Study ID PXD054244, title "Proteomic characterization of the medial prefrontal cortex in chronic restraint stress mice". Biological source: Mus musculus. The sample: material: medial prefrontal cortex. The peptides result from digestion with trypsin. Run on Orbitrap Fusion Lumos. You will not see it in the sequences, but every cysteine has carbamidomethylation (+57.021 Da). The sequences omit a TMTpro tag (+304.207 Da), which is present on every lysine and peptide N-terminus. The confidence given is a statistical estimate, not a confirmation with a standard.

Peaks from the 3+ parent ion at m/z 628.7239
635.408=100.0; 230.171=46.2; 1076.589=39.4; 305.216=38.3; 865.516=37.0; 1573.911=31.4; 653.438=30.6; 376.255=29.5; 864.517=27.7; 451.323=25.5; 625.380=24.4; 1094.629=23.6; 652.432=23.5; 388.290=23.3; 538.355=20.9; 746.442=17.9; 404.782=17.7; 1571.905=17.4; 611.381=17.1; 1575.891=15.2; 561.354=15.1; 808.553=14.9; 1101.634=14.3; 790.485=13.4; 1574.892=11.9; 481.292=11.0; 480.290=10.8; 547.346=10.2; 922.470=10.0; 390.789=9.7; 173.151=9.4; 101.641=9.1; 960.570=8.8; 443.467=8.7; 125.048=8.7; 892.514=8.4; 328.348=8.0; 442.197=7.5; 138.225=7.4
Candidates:
- AKPSEQPSK - 0.90
Calculated mass: 1883.1298 Da
Intensity explained: 45%
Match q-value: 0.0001
From protein: WASH complex subunit 2 (Washc2, Q6PGL7)
Position in protein: 597-605
Taxon: Mus musculus
Order taken from the database: P3-S4
Interpreted peaks: 305.216 [whole tag], 376.255 [b1], 404.782 [b2++], 442.197 [int PSEQ], 451.323 [y1], 538.355 [y2], 561.354 [b5++], 625.380 [b6++], 635.408 [y3], 746.442 [y4-NH3], 808.553 [b2], 892.514 [y5], 1076.589 [y7]